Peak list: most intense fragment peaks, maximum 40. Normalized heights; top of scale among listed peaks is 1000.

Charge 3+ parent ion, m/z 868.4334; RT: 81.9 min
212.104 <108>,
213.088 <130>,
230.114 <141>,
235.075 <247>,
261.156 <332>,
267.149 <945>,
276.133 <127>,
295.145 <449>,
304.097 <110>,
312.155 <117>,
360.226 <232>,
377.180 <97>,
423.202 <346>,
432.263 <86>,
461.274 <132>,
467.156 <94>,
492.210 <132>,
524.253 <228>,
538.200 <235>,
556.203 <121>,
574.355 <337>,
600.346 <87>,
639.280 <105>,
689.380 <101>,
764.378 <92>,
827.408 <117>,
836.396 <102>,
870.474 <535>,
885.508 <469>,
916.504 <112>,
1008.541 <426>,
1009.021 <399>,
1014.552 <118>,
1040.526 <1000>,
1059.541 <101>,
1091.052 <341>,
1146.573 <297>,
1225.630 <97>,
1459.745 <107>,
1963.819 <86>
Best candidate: FFQTPEGLSHGIQM[+15.9949]EPVDLTVNK [99%]
Modifications: oxidation on M14; Chemical formula: C116H179N29O37S; Calculated mass: 2602.2737 Da; Protein match: Krueppel-like factor 3 (KLF3, P57682); Protein positions: 46-68; Order taken from the database: P5-H10, G11-M14, P16-V17, N22-K23
Peak assignments: y19 2+ (1040.526), a2 (267.149), y8 (885.508), b2 (295.145), b3 (423.202), y20 2+ (1091.052), y5 (574.355), y2 (261.156), y21-NH3 2+ (1146.573), y3 (360.226), b4 (524.253), int(QT) (230.114), y4 (461.274), int(FQ) (276.133), y9 (1014.552), int(PVD) (312.155), int(QT-H2O) (212.104), y13 (1459.745), y6 (689.380), int(FQT) (377.180)

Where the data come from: The sample comes from Homo sapiens. The digestion used trypsin. Fragmented by HCD.